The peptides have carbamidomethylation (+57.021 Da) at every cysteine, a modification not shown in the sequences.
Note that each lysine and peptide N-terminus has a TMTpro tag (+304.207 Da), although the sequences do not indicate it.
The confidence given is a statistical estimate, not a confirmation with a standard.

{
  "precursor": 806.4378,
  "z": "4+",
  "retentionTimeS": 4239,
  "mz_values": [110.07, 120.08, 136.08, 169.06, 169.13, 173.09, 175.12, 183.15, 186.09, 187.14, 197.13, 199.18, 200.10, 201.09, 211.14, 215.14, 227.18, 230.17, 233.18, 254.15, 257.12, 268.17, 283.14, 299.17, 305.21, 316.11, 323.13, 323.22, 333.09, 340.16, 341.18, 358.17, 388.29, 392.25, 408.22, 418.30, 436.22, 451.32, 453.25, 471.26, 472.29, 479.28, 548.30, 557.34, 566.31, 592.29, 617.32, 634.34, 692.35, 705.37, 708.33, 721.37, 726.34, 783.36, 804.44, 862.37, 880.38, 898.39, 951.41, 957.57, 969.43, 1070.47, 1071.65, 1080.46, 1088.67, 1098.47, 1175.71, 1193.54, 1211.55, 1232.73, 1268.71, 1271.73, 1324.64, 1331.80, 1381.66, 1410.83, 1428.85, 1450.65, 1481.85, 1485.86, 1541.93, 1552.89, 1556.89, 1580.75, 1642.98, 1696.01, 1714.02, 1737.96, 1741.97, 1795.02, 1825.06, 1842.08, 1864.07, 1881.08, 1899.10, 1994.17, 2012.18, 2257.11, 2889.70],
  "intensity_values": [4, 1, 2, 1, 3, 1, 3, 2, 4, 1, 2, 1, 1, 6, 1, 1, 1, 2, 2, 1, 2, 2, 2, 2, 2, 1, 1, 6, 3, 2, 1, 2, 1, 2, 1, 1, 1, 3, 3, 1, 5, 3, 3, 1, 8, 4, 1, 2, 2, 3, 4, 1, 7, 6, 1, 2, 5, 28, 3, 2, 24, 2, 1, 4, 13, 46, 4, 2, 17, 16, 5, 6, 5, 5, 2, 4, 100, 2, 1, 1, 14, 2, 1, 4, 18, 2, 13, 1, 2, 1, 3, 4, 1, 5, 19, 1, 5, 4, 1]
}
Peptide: SSSCGDAELLGQATLPVGSPSKPLSR
Probability correct: 99%
Modifications: only the fixed ones | Precursor mass error: +0.3 ppm | Cleavages seen: 21 of 25 | Measured neutral mass: 3221.722 Da | Residues the ladder does not order: P20-K22, P23-S25
Assigned peaks: 169.13 = PV-CO internal | 173.09 = AT internal | 175.12 = y1 | 183.15 = LP-CO internal | 186.09 = GQ internal | 187.14 = TL-CO internal | 197.13 = PV internal | 199.18 = LL-CO internal | 200.10 = QA internal | 201.09 = AE internal | 211.14 = LP internal | 215.14 = TL internal | 227.18 = LL internal | 254.15 = PVG internal | 257.12 = GQA internal | 299.17 = LGQ internal | 305.21 = whole tag | 316.11 = DAE internal | 333.09 = CGD internal | 341.18 = PVGS internal | 358.17 = GQAT internal | 392.25 = b1 | 472.29 = y4 | 479.28 = b2 | 548.30 = b3-H2O | 566.31 = b3 | 708.33 = b4-H2O | 726.34 = b4 | 783.36 = b5 | 880.38 = b6-H2O | 898.39 = b6 | 951.41 = b7-H2O | 969.43 = b7 | 1070.47 = a8 | 1071.65 = y7-NH3 | 1080.46 = b8-H2O | 1088.67 = y7 | 1098.47 = b8 | 1175.71 = y8 | 1193.54 = b9-H2O | 1211.55 = b9 | 1232.73 = y9 | 1324.64 = b10 | 1331.80 = y10 | 1381.66 = b11 | 1410.83 = y11-H2O | 1428.85 = y11 | 1541.93 = y12 | 1580.75 = b13 | 1642.98 = y13 | 1696.01 = y14-H2O | 1714.02 = y14 | 1825.06 = y15-NH3 | 1842.08 = y15 | 1881.08 = y16-H2O | 1899.10 = y16 | 1994.17 = y17-H2O | 2012.18 = y17

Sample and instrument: The specimen is from Rattus norvegicus. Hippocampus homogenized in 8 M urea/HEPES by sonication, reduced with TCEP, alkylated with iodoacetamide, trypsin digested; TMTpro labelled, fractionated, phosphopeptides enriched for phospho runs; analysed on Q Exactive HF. Sample conditions: material: hippocampus; time: aged (70 weeks old at start); tmt mix: ethanol gavage and water gavage rats; fraction: 17. Proteolysis was carried out with trypsin. Measurements were performed with Q Exactive HF as the instrument.